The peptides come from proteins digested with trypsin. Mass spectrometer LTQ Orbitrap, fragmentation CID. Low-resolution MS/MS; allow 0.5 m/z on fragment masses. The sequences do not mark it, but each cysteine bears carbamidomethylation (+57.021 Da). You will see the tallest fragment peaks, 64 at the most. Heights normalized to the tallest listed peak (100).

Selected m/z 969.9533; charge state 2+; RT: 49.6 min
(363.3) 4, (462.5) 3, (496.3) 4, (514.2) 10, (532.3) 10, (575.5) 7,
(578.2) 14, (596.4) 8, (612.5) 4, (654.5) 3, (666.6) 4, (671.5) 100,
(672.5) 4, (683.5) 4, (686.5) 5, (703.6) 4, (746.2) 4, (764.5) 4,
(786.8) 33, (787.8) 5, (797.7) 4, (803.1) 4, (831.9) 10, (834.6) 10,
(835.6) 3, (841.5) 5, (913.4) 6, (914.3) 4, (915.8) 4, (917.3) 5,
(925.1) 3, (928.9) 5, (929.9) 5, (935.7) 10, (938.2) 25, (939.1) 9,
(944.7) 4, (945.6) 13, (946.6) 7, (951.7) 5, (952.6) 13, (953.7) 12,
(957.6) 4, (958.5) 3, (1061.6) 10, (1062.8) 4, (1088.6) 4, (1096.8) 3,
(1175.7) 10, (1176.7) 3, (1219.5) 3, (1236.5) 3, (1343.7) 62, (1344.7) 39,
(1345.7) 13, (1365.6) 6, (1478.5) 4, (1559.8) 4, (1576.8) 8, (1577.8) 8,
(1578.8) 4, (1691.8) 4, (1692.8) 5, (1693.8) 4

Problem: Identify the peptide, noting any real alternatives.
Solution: {"GGYGGGM[Oxidation]PANVQMQLVDTK": "confident"}

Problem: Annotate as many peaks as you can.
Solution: 363.3 = y(3)+, 575.5 = y(5)+, 703.6 = y(6)+, 834.6 = y(7)+, 1061.6 = y(9)+, 1175.7 = y(10)+, 1343.7 = y(12)+, 803.1 = y(15)++, 831.9 = y(16)++, 596.4 = b(7)+, 1236.5 = b(13)+, 1576.8 = b(16)+, 1691.8 = b(17)+, 686.5 = y(6)-NH3+, 945.6 = y(8)-NH3+, 578.2 = b(7)-H2O+, 1088.6 = b(12)-NH3+, 1219.5 = b(13)-NH3+, 1559.8 = b(16)-NH3+, 835.6 = y(7)+ M+1, 946.6 = y(8)-NH3+ M+1, 1062.8 = y(9)+ M+1, 1176.7 = y(10)+ M+1, 1344.7 = y(12)+ M+1, 1577.8 = b(16)+ M+1, 1692.8 = b(17)+ M+1

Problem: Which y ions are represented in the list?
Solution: y3, y5, y6, y7, y9, y10, y12, y15 and y16.